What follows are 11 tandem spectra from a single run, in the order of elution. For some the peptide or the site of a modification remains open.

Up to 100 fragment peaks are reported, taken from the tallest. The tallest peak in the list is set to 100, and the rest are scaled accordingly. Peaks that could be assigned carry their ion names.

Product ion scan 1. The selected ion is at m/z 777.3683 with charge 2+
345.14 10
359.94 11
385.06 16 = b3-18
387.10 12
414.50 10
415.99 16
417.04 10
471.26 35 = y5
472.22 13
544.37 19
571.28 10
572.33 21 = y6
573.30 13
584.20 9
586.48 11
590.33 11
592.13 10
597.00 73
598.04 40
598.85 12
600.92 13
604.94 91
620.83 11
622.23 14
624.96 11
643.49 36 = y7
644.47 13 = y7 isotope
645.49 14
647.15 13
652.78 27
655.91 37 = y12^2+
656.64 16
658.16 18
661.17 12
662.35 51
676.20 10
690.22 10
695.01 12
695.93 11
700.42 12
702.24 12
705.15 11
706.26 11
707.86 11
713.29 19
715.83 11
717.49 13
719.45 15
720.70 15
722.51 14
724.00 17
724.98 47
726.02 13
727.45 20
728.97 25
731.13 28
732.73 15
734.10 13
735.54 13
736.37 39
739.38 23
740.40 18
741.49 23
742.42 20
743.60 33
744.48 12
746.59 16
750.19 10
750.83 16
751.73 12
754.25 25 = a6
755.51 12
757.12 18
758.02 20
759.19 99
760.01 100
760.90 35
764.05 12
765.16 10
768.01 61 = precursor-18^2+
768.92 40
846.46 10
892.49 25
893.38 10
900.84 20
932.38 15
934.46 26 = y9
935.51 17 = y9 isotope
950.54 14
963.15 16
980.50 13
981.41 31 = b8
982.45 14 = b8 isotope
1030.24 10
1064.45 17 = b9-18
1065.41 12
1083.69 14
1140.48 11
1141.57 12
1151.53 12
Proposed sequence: ELC[Carbamidomethyl]SEYQATGPVAK as its M+1 isotope
Probability correct: 80%
Not ruled out: other (20%)

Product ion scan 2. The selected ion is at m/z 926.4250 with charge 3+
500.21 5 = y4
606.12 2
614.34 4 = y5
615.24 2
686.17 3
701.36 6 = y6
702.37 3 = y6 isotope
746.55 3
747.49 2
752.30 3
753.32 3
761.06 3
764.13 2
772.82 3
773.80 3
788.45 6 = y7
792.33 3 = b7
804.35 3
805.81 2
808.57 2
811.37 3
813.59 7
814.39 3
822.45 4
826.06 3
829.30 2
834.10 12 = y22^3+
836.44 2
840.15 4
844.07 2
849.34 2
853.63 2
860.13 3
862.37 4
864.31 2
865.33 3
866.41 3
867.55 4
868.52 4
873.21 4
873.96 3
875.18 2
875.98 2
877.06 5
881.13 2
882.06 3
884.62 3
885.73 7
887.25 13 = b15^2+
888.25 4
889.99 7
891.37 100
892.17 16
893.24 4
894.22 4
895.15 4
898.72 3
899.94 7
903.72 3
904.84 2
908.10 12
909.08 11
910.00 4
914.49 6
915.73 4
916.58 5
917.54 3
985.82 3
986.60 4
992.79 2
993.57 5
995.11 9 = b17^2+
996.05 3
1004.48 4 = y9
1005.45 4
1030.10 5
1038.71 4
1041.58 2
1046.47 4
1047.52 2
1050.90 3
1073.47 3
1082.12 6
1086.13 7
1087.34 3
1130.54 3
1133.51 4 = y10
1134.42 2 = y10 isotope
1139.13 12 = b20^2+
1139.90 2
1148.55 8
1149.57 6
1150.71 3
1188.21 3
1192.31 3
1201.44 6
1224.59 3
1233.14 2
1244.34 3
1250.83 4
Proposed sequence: LYVTEADPEHEPYVEDTSSNPLDR as its M+1 isotope
Probability correct: 99%

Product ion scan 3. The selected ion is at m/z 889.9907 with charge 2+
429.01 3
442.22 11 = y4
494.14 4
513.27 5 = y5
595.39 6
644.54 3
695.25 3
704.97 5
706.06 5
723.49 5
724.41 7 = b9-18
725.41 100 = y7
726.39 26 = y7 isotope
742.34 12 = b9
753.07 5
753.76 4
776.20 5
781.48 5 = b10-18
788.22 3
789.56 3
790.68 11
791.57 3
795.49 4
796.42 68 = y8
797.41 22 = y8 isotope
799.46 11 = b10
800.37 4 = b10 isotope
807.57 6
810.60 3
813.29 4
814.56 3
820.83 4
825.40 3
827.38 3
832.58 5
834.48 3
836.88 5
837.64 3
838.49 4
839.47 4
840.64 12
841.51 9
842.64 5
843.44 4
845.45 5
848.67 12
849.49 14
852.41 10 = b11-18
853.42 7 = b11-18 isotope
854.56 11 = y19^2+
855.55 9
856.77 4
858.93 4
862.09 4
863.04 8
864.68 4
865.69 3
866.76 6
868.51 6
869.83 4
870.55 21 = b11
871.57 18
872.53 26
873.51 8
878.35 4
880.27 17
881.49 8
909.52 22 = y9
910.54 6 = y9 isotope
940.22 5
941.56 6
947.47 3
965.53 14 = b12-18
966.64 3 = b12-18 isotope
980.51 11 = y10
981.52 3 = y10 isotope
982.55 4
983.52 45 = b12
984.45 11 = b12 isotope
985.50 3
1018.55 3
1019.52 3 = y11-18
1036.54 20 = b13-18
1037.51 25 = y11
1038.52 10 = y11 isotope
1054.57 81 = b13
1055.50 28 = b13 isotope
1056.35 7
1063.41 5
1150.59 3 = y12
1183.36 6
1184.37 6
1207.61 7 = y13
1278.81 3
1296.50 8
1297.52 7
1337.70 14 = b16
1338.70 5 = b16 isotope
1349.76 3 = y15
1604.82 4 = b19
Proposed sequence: ASTAVAAGLGAIAPDAPAVR
Probability correct: 99%

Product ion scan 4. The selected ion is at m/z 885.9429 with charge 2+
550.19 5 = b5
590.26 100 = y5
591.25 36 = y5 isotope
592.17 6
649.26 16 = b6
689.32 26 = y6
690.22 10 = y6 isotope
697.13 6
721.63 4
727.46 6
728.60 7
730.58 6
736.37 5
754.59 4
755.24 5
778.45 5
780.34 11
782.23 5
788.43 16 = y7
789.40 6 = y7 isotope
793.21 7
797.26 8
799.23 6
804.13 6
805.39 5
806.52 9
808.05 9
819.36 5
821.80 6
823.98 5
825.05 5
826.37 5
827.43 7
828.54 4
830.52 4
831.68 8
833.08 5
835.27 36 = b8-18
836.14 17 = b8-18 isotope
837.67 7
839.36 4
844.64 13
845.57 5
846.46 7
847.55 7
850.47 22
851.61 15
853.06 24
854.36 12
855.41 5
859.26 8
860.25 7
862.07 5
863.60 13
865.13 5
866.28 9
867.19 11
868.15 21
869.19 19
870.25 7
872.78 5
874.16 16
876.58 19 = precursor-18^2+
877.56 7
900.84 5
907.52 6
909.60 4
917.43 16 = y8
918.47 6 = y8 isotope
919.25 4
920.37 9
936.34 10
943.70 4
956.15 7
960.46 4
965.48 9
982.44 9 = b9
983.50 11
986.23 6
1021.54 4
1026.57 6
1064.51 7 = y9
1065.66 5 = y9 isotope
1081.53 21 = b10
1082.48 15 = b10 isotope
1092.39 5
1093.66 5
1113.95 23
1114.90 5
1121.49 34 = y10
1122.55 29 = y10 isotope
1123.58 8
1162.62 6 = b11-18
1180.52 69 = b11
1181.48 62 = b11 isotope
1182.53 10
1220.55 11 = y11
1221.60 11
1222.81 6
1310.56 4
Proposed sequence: SGYEIVGFEVVPC[Carbamidomethyl]SVK as its M+1 isotope
Probability correct: 90%

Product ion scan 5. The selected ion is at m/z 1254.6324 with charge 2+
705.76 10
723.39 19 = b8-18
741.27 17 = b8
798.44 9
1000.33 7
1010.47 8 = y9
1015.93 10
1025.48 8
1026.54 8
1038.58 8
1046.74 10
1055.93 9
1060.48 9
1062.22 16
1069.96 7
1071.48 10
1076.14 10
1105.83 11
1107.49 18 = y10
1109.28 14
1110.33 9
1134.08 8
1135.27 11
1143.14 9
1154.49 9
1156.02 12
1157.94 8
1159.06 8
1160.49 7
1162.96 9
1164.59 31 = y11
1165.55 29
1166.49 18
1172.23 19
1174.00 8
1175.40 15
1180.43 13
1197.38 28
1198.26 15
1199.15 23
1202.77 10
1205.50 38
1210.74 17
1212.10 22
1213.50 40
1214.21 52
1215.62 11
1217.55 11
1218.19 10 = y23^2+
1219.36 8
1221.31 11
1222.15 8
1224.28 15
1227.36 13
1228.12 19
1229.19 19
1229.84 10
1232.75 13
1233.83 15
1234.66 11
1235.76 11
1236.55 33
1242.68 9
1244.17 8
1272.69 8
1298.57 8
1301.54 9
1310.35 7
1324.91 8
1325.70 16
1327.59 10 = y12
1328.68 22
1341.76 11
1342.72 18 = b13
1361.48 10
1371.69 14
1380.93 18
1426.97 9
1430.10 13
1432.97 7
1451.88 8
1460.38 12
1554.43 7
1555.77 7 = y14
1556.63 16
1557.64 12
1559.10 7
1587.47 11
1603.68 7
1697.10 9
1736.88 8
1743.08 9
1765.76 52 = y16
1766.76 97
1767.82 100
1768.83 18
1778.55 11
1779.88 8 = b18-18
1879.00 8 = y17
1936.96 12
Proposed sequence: ALGSELGLPIEVYGPEATMTGIC[Carbamidomethyl]K as its M+2 isotope
Probability correct: 90%

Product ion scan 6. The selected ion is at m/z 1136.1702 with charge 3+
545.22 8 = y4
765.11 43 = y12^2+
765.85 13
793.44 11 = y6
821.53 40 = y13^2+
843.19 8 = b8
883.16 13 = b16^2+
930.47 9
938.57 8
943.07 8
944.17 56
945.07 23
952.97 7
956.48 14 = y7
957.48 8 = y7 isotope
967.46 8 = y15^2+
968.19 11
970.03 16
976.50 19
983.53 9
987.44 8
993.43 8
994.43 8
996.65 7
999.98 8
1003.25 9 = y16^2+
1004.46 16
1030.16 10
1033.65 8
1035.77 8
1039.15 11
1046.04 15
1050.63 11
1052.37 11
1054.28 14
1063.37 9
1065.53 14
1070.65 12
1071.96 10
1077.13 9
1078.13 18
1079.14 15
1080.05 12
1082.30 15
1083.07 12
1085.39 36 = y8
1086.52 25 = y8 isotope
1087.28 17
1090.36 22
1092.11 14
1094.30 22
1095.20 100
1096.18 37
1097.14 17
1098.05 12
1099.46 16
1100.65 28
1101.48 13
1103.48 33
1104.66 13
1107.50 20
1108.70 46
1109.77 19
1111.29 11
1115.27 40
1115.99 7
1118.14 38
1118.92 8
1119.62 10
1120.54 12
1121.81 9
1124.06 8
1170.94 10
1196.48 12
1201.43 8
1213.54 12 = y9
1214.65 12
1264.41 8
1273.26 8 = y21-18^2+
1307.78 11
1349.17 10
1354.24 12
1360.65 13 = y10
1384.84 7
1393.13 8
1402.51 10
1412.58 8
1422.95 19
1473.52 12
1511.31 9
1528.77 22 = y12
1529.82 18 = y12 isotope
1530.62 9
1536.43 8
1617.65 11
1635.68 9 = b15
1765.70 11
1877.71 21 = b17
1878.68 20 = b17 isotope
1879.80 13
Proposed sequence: LDDPGSEEDEQGEAYELPAFQEYTFEQLR as its M+1 isotope
Probability correct: 95%

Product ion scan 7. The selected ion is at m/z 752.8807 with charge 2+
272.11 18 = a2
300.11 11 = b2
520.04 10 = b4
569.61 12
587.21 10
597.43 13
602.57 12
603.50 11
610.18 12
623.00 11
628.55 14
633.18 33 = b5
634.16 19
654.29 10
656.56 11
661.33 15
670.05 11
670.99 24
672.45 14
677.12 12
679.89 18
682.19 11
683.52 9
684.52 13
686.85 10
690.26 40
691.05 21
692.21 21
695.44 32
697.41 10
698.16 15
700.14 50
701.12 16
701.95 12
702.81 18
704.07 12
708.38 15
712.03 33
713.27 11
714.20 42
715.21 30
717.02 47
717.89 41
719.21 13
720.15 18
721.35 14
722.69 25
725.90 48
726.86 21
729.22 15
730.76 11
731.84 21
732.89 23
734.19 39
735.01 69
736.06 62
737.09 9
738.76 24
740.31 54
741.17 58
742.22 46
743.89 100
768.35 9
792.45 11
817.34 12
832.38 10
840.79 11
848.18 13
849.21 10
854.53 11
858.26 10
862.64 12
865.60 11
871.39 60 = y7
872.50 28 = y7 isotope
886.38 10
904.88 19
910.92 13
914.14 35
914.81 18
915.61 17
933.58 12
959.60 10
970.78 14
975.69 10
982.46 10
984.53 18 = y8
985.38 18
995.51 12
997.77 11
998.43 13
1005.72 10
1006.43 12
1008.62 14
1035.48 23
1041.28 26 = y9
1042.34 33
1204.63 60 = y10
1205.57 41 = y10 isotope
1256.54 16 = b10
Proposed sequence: WLYGIFDDFVTK as its M+1 isotope
Probability correct: 30%
Not ruled out: other (70%)

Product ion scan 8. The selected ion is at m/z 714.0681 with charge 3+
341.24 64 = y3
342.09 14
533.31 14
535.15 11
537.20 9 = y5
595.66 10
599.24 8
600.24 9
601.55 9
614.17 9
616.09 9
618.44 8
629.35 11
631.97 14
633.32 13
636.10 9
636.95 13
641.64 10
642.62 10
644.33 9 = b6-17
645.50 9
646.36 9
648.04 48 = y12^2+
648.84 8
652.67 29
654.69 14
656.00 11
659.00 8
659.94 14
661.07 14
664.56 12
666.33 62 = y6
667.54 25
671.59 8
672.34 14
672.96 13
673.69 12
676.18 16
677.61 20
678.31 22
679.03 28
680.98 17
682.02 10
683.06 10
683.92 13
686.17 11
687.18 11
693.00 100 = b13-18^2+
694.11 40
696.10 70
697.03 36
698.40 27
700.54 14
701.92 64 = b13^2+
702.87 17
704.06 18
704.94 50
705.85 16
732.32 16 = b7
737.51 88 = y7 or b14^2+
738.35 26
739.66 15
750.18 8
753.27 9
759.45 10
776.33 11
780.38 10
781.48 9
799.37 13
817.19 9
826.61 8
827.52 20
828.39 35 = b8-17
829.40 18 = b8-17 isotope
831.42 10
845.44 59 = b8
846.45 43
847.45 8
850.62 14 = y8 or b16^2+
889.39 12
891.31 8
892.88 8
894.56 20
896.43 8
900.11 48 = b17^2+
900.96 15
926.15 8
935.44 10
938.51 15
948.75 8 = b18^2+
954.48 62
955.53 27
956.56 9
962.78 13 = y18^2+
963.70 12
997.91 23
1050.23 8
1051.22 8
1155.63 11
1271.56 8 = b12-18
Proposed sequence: NTFANLAIPLFSIAEPVPPK as its M+1 isotope
Probability correct: 99%

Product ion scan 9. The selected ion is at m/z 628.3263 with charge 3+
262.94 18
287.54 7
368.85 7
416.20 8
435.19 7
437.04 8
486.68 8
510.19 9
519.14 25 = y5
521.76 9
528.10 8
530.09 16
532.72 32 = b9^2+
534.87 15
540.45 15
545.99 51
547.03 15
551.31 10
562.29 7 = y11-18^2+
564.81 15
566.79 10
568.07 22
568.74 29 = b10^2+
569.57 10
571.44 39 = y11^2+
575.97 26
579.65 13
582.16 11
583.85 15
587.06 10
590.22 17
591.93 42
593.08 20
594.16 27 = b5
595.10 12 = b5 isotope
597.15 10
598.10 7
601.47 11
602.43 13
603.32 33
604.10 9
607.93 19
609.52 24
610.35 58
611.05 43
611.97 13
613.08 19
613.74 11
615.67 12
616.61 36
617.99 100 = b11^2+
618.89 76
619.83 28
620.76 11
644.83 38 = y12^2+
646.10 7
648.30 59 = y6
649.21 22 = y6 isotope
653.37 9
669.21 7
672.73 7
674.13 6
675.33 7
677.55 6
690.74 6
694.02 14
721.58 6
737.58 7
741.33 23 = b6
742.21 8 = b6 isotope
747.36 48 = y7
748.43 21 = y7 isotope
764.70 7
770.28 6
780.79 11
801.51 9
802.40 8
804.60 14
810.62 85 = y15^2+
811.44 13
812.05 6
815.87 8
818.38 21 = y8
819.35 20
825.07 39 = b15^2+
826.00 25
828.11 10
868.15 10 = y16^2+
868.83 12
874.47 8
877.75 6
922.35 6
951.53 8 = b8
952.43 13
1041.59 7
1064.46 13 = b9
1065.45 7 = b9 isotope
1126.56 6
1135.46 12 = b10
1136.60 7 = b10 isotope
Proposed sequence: FDPSFFPLLAVEDVASK as its M+1 isotope
Probability correct: 99%

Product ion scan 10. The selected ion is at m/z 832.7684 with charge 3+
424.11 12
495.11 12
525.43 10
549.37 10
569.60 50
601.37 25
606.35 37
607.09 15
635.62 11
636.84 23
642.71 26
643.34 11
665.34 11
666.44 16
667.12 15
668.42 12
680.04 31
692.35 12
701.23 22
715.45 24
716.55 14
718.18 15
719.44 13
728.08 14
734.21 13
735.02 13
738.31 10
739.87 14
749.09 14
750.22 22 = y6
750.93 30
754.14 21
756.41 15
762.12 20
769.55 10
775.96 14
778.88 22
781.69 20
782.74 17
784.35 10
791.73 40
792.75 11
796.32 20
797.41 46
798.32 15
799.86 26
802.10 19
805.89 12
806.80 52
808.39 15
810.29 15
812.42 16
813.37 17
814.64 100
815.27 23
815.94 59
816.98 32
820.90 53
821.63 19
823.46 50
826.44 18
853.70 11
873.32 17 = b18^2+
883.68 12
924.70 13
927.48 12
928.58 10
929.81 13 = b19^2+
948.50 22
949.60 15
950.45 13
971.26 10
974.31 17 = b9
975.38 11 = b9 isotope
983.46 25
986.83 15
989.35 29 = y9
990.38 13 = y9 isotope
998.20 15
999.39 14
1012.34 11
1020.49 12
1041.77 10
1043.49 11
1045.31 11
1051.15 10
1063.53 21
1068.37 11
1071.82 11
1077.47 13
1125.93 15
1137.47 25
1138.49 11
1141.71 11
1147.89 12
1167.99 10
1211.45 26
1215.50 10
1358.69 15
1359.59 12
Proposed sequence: VPDSTTLIFGIGSMSPAALLYDAR as its M+1 isotope
Probability correct: 25%
Not ruled out: other (75%)

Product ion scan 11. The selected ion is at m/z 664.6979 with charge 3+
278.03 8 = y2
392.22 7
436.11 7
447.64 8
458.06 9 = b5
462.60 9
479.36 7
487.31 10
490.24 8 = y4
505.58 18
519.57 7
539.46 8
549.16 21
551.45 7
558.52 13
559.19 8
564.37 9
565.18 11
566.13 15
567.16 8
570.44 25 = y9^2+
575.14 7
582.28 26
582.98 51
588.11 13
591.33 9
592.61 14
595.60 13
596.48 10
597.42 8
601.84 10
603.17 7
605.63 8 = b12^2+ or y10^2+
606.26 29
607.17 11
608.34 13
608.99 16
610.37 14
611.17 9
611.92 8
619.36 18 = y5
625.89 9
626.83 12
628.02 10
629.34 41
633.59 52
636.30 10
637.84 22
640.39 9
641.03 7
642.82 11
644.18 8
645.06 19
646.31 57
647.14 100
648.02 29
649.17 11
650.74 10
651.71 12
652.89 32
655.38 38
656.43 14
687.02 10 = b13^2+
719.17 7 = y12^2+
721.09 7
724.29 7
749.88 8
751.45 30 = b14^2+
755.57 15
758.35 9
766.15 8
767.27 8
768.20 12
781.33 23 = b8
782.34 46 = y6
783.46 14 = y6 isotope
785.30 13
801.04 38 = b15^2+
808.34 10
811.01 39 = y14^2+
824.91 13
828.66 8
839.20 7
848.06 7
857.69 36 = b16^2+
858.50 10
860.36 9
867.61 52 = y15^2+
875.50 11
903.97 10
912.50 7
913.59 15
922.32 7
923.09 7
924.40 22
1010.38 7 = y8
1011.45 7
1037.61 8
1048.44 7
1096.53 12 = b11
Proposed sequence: SGLLSPLIAEDIYEVIMK as its M+1 isotope
Probability correct: 99%

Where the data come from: The proteins underwent trypsin digestion. Fragmentation was carried out by CID. The fragment scans are low resolution (about ±0.5 m/z).